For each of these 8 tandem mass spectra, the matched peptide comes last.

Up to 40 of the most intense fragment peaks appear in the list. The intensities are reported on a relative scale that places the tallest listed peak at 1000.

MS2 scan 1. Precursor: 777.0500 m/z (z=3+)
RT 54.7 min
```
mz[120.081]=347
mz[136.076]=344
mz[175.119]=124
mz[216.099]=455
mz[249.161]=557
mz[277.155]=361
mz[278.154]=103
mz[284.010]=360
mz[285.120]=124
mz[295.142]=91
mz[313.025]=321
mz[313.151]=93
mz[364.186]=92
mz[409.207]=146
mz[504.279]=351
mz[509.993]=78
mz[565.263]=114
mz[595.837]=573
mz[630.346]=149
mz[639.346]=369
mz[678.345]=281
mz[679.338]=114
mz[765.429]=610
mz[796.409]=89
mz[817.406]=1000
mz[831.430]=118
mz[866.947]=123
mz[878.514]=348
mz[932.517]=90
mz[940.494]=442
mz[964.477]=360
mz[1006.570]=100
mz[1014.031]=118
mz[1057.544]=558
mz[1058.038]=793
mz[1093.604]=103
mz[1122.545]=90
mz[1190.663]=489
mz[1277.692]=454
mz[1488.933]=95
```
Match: SQSFFAAARAAVSAFPTDSLER
Match confidence: good
Monoisotopic mass: 2328.1499 Da
Identified fragments:
```
mz[120.081]=347 = imm. F
mz[136.076]=344 = none
mz[175.119]=124 = y1
mz[216.099]=455 = b2
mz[249.161]=557 = none
mz[277.155]=361 = none
mz[278.154]=103 = none
mz[284.010]=360 = none
mz[285.120]=124 = b3-H2O
mz[295.142]=91 = none
mz[313.025]=321 = none
mz[313.151]=93 = none
mz[364.186]=92 = none
mz[409.207]=146 = y7(2+)
mz[504.279]=351 = y4
mz[509.993]=78 = none
mz[565.263]=114 = none
mz[595.837]=573 = none
mz[630.346]=149 = none
mz[639.346]=369 = none
mz[678.345]=281 = none
mz[679.338]=114 = none
mz[765.429]=610 = none
mz[796.409]=89 = b16-H2O(2+)
mz[817.406]=1000 = y7
mz[831.430]=118 = y16(2+)
mz[866.947]=123 = y17(2+)
mz[878.514]=348 = none
mz[932.517]=90 = none
mz[940.494]=442 = y18(2+)
mz[964.477]=360 = y8
mz[1006.570]=100 = none
mz[1014.031]=118 = y19(2+)
mz[1057.544]=558 = y20(2+)
mz[1058.038]=793 = y20(2+) iso1
mz[1093.604]=103 = none
mz[1122.545]=90 = y10
mz[1190.663]=489 = none
mz[1277.692]=454 = none
mz[1488.933]=95 = none
```

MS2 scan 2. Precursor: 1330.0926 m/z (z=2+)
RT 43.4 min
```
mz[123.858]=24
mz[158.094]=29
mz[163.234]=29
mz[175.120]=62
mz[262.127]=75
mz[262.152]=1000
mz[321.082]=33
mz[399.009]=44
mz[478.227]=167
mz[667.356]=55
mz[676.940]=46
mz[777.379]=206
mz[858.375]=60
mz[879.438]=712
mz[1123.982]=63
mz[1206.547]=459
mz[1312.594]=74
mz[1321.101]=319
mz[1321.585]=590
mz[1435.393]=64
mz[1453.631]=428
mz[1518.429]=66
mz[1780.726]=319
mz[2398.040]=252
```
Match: PSTQPRPDSWGEDNWEGLETDSR
Match confidence: good
Monoisotopic mass: 2658.1583 Da
Identified fragments:
```
mz[123.858]=24 = none
mz[158.094]=29 = y1-NH3
mz[163.234]=29 = none
mz[175.120]=62 = y1
mz[262.127]=75 = none
mz[262.152]=1000 = y2
mz[321.082]=33 = none
mz[399.009]=44 = none
mz[478.227]=167 = y4
mz[667.356]=55 = b6
mz[676.940]=46 = none
mz[777.379]=206 = y7
mz[858.375]=60 = none
mz[879.438]=712 = b8
mz[1123.982]=63 = none
mz[1206.547]=459 = y10
mz[1312.594]=74 = none
mz[1321.101]=319 = precursor-H2O(2+)
mz[1321.585]=590 = y11
mz[1435.393]=64 = none
mz[1453.631]=428 = b13
mz[1518.429]=66 = none
mz[1780.726]=319 = none
mz[2398.040]=252 = b21
```

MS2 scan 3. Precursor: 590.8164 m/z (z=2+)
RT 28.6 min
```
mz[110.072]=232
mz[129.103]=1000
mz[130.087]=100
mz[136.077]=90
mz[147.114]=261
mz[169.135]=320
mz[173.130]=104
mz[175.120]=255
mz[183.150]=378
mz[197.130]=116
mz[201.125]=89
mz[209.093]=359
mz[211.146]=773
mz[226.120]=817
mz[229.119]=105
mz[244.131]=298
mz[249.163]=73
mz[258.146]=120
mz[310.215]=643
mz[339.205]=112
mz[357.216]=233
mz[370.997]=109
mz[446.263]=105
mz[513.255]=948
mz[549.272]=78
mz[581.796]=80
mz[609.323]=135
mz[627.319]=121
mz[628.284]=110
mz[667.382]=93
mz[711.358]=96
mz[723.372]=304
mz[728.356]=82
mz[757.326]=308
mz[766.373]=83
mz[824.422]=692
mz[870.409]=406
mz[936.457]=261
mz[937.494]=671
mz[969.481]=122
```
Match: N[+0.9840]KITNYGIEK
Match confidence: firm
Monoisotopic mass: 1179.6136 Da
Identified fragments:
```
mz[110.072]=232 = none
mz[129.103]=1000 = y1-H2O
mz[130.087]=100 = y1-NH3
mz[136.077]=90 = imm. Y
mz[147.114]=261 = y1
mz[169.135]=320 = none
mz[173.130]=104 = none
mz[175.120]=255 = none
mz[183.150]=378 = none
mz[197.130]=116 = none
mz[201.125]=89 = none
mz[209.093]=359 = none
mz[211.146]=773 = none
mz[226.120]=817 = b2-H2O
mz[229.119]=105 = none
mz[244.131]=298 = b2
mz[249.163]=73 = none
mz[258.146]=120 = y2-H2O
mz[310.215]=643 = none
mz[339.205]=112 = b3-H2O
mz[357.216]=233 = b3
mz[370.997]=109 = none
mz[446.263]=105 = y4
mz[513.255]=948 = none
mz[549.272]=78 = none
mz[581.796]=80 = none
mz[609.323]=135 = y5
mz[627.319]=121 = none
mz[628.284]=110 = none
mz[667.382]=93 = none
mz[711.358]=96 = none
mz[723.372]=304 = y6
mz[728.356]=82 = none
mz[757.326]=308 = none
mz[766.373]=83 = none
mz[824.422]=692 = y7
mz[870.409]=406 = none
mz[936.457]=261 = none
mz[937.494]=671 = none
mz[969.481]=122 = none
```

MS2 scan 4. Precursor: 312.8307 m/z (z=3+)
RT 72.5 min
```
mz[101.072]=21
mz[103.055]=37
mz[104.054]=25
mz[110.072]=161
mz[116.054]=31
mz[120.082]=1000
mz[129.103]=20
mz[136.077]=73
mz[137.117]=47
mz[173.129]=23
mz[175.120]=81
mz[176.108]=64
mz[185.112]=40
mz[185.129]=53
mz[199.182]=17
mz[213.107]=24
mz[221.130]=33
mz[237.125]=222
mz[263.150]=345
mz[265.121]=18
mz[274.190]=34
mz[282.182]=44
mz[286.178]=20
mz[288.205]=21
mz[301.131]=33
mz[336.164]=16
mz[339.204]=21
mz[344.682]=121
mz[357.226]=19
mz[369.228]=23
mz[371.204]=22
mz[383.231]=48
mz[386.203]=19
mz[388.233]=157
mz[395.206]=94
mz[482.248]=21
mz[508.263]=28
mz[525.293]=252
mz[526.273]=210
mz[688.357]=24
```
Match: FTYHNVR
Match confidence: firm
Monoisotopic mass: 935.4613 Da
Identified fragments:
```
mz[101.072]=21 = none
mz[103.055]=37 = none
mz[104.054]=25 = none
mz[110.072]=161 = imm. H
mz[116.054]=31 = none
mz[120.082]=1000 = imm. F
mz[129.103]=20 = none
mz[136.077]=73 = imm. Y
mz[137.117]=47 = none
mz[173.129]=23 = none
mz[175.120]=81 = y1
mz[176.108]=64 = none
mz[185.112]=40 = none
mz[185.129]=53 = none
mz[199.182]=17 = none
mz[213.107]=24 = none
mz[221.130]=33 = a2
mz[237.125]=222 = TY-CO internal
mz[263.150]=345 = y4(2+)
mz[265.121]=18 = TY internal
mz[274.190]=34 = y2
mz[282.182]=44 = none
mz[286.178]=20 = none
mz[288.205]=21 = none
mz[301.131]=33 = YH internal
mz[336.164]=16 = none
mz[339.204]=21 = none
mz[344.682]=121 = y5(2+)
mz[357.226]=19 = none
mz[369.228]=23 = none
mz[371.204]=22 = y3-NH3
mz[383.231]=48 = none
mz[386.203]=19 = y6-H2O(2+)
mz[388.233]=157 = y3
mz[395.206]=94 = y6(2+)
mz[482.248]=21 = none
mz[508.263]=28 = y4-NH3
mz[525.293]=252 = y4
mz[526.273]=210 = none
mz[688.357]=24 = y5
```

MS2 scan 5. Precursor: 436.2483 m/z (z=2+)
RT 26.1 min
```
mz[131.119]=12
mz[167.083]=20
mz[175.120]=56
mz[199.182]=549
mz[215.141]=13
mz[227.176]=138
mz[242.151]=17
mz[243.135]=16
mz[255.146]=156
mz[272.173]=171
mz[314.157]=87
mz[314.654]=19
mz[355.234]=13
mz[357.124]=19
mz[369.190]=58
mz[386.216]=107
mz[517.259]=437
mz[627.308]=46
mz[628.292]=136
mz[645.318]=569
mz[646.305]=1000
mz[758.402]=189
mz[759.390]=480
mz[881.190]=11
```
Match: ILQMNPR
Match confidence: firm
Monoisotopic mass: 870.4746 Da
Identified fragments:
```
mz[131.119]=12 = none
mz[167.083]=20 = none
mz[175.120]=56 = y1
mz[199.182]=549 = a2
mz[215.141]=13 = none
mz[227.176]=138 = b2
mz[242.151]=17 = LQ internal
mz[243.135]=16 = none
mz[255.146]=156 = y2-NH3
mz[272.173]=171 = y2
mz[314.157]=87 = none
mz[314.654]=19 = none
mz[355.234]=13 = b3
mz[357.124]=19 = none
mz[369.190]=58 = y3-NH3
mz[386.216]=107 = y3
mz[517.259]=437 = y4
mz[627.308]=46 = none
mz[628.292]=136 = y5-NH3
mz[645.318]=569 = y5
mz[646.305]=1000 = none
mz[758.402]=189 = y6
mz[759.390]=480 = none
mz[881.190]=11 = none
```

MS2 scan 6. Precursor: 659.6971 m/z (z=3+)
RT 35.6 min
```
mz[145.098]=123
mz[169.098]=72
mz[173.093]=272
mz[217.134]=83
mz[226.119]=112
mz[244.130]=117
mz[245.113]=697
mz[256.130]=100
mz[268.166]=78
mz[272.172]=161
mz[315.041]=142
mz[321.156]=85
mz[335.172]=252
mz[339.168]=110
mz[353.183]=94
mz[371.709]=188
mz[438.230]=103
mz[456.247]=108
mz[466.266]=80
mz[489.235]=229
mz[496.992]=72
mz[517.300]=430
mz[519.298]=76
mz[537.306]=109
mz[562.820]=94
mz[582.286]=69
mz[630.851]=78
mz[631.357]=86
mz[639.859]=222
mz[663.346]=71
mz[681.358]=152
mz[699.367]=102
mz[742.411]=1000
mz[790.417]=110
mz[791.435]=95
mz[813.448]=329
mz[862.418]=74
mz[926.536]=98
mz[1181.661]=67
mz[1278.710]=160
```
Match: TAAPASTVPGPTLAPQPSSVK
Match confidence: good
Monoisotopic mass: 1976.0579 Da
Identified fragments:
```
mz[145.098]=123 = a2
mz[169.098]=72 = AP internal
mz[173.093]=272 = b2
mz[217.134]=83 = none
mz[226.119]=112 = b3-H2O
mz[244.130]=117 = b3
mz[245.113]=697 = none
mz[256.130]=100 = PAS internal
mz[268.166]=78 = none
mz[272.172]=161 = none
mz[315.041]=142 = none
mz[321.156]=85 = none
mz[335.172]=252 = none
mz[339.168]=110 = none
mz[353.183]=94 = PGPT internal
mz[371.709]=188 = y7(2+)
mz[438.230]=103 = none
mz[456.247]=108 = PASTV internal
mz[466.266]=80 = PGPTL internal
mz[489.235]=229 = none
mz[496.992]=72 = none
mz[517.300]=430 = y5
mz[519.298]=76 = none
mz[537.306]=109 = PGPTLA internal
mz[562.820]=94 = y11(2+)
mz[582.286]=69 = b7-H2O
mz[630.851]=78 = y13-H2O(2+)
mz[631.357]=86 = y13-H2O(2+) iso1
mz[639.859]=222 = y13(2+)
mz[663.346]=71 = none
mz[681.358]=152 = b8-H2O
mz[699.367]=102 = b8
mz[742.411]=1000 = y7
mz[790.417]=110 = none
mz[791.435]=95 = none
mz[813.448]=329 = y8
mz[862.418]=74 = none
mz[926.536]=98 = y9
mz[1181.661]=67 = y12
mz[1278.710]=160 = y13
```

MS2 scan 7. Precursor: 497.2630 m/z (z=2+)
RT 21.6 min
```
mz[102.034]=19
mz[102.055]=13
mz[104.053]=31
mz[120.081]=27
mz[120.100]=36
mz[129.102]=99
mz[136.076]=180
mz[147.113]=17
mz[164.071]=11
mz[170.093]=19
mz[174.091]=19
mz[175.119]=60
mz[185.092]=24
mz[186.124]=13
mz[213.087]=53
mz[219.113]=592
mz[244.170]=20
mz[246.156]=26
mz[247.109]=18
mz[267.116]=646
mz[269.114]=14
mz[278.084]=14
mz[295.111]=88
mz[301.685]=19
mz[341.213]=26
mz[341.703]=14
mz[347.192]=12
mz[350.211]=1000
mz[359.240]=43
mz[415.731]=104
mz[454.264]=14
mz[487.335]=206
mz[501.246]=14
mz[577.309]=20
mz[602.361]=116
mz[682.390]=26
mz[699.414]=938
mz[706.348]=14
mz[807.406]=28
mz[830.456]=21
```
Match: YMPDKLAR
Match confidence: firm
Monoisotopic mass: 992.5113 Da
Identified fragments:
```
mz[102.034]=19 = none
mz[102.055]=13 = none
mz[104.053]=31 = imm. M
mz[120.081]=27 = none
mz[120.100]=36 = none
mz[129.102]=99 = none
mz[136.076]=180 = imm. Y
mz[147.113]=17 = none
mz[164.071]=11 = none
mz[170.093]=19 = none
mz[174.091]=19 = none
mz[175.119]=60 = y1
mz[185.092]=24 = PD-CO internal
mz[186.124]=13 = none
mz[213.087]=53 = PD internal
mz[219.113]=592 = none
mz[244.170]=20 = y4(2+)
mz[246.156]=26 = y2
mz[247.109]=18 = none
mz[267.116]=646 = a2
mz[269.114]=14 = none
mz[278.084]=14 = none
mz[295.111]=88 = b2
mz[301.685]=19 = y5(2+)
mz[341.213]=26 = none
mz[341.703]=14 = none
mz[347.192]=12 = none
mz[350.211]=1000 = y6(2+)
mz[359.240]=43 = y3
mz[415.731]=104 = y7(2+)
mz[454.264]=14 = PDKL internal
mz[487.335]=206 = y4
mz[501.246]=14 = none
mz[577.309]=20 = none
mz[602.361]=116 = y5
mz[682.390]=26 = y6-NH3
mz[699.414]=938 = y6
mz[706.348]=14 = none
mz[807.406]=28 = none
mz[830.456]=21 = y7
```

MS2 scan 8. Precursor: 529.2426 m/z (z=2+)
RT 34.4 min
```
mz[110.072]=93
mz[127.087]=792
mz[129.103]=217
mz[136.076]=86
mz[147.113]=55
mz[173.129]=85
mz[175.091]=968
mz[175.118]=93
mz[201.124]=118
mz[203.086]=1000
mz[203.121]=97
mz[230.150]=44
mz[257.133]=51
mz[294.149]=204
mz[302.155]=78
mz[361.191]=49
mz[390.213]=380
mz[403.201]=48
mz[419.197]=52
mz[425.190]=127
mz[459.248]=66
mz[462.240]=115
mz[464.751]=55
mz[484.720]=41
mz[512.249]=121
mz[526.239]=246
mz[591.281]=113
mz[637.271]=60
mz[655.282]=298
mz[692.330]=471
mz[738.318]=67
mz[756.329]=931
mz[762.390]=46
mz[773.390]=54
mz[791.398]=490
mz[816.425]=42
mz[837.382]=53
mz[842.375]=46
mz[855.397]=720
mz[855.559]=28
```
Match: AMVTETMM[+15.9949]K
Match confidence: firm
Monoisotopic mass: 1056.4654 Da
Identified fragments:
```
mz[110.072]=93 = none
mz[127.087]=792 = none
mz[129.103]=217 = y1-H2O
mz[136.076]=86 = none
mz[147.113]=55 = y1
mz[173.129]=85 = VT-CO internal
mz[175.091]=968 = a2
mz[175.118]=93 = none
mz[201.124]=118 = VT internal
mz[203.086]=1000 = b2
mz[203.121]=97 = none
mz[230.150]=44 = y2-CH4SO
mz[257.133]=51 = none
mz[294.149]=204 = y2
mz[302.155]=78 = b3
mz[361.191]=49 = y3-CH4SO
mz[390.213]=380 = none
mz[403.201]=48 = b4
mz[419.197]=52 = y7-H2O(2+)
mz[425.190]=127 = y3
mz[459.248]=66 = none
mz[462.240]=115 = y4-CH4SO
mz[464.751]=55 = none
mz[484.720]=41 = y8-H2O(2+)
mz[512.249]=121 = none
mz[526.239]=246 = y4
mz[591.281]=113 = y5-CH4SO
mz[637.271]=60 = y5-H2O
mz[655.282]=298 = y5
mz[692.330]=471 = y6-CH4SO
mz[738.318]=67 = y6-H2O
mz[756.329]=931 = y6
mz[762.390]=46 = none
mz[773.390]=54 = none
mz[791.398]=490 = y7-CH4SO
mz[816.425]=42 = none
mz[837.382]=53 = y7-H2O
mz[842.375]=46 = none
mz[855.397]=720 = y7
mz[855.559]=28 = none
```

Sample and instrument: The sample is from Homo sapiens. The sample was digested using trypsin. Precursor fragmentation: HCD.